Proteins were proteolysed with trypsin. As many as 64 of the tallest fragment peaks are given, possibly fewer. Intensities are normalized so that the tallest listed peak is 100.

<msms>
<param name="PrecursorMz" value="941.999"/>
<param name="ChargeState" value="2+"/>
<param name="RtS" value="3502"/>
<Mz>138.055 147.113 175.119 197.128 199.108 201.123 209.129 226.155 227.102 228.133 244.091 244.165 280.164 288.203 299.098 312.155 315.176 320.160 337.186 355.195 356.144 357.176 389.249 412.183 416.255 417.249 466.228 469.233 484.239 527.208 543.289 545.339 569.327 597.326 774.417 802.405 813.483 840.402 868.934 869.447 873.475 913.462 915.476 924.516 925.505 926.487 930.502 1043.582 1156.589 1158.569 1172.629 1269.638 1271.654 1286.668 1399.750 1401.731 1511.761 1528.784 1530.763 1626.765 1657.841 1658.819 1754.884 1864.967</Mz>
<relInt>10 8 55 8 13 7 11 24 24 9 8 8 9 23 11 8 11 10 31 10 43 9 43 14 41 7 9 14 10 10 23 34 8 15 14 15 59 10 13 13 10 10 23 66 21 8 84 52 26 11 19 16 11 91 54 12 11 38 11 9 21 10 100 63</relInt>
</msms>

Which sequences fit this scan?
KPEEINELGVNDELRK (prob. 0.99)

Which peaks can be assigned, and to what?
147.113 y1; 199.108 int PE-CO; 209.129 b2-NH3; 226.155 b2; 227.102 int PE; 228.133 int IN; 244.091 int NE; 337.186 b3-H2O; 355.195 b3; 356.144 int PEE; 357.176 int EIN; 466.228 b4-H2O; 484.239 b4; 545.339 y4; 569.327 a5; 597.326 b5; 774.417 y6; 840.402 b7; 868.934 b15^2; 869.447 y15-NH3^2; 873.475 y7; 913.462 y8-NH3; 930.502 y8; 1043.582 y9; 1172.629 y10; 1269.638 y11-NH3; 1286.668 y11; 1399.750 y12; 1511.761 y13-NH3; 1528.784 y13; 1657.841 y14; 1754.884 y15

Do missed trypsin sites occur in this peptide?
Yes, 1; the enzyme did not cut after R15.

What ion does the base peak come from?
The peak at m/z 1754.884 comes from y15, that is, the last 15 residues (PEEINELGVNDELRK), charge 1+.

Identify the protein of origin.
Glutathione transferase (G4M1D8), residues 181 to 196; it is shared, with other genes numbering 1.